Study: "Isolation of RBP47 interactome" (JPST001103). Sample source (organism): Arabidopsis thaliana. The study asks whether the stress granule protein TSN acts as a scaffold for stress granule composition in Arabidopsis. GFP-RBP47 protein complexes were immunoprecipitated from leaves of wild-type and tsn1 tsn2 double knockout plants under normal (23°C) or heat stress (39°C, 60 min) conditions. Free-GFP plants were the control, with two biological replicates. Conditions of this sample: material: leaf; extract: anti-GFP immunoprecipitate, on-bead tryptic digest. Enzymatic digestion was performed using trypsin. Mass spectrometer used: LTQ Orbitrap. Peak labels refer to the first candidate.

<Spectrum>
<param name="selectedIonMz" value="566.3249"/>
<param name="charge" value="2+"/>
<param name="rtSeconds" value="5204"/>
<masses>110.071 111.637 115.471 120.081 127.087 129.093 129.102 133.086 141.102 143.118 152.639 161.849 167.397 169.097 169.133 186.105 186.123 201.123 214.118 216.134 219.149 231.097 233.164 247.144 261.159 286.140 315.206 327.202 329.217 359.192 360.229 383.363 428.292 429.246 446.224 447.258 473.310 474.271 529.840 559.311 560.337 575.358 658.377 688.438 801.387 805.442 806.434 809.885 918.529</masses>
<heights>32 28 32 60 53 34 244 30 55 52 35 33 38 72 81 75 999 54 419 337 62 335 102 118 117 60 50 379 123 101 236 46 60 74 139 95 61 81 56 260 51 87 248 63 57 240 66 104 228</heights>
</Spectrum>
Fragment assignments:
231.097	y2 +PD
359.192	y3 +K
446.224	y4 +S
559.311	y5 +I
658.377	y6 +V
805.442	y7 +F
918.529	y8 +L
214.118	b2 +NV
327.202	b3 +L
474.271	b4 +F
186.123	a2
201.123	internal-IS
216.134	internal-SK
219.149	internal-FV-CO
233.164	internal-LF-CO
247.144	internal-FV
261.159	internal-LF
329.217	internal-ISK
360.229	internal-VLF
447.258	internal-FVIS
473.310	internal-LFVI
120.081	Imm-F
Best match: NVLFVISKPD (secure, 99%)
Modified residues: none
Molecular formula: C53H86N12O15
Calculated mass: 1130.6336 Da
Error: +1.5 ppm
Matched intensity: 74%
Backbone bonds with an ion: 7 of 9
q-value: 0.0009
Observed mass: 1130.635 Da
Specificity: one end was not made by the enzyme
Residues the ladder does not order: N1-V2, P9-D10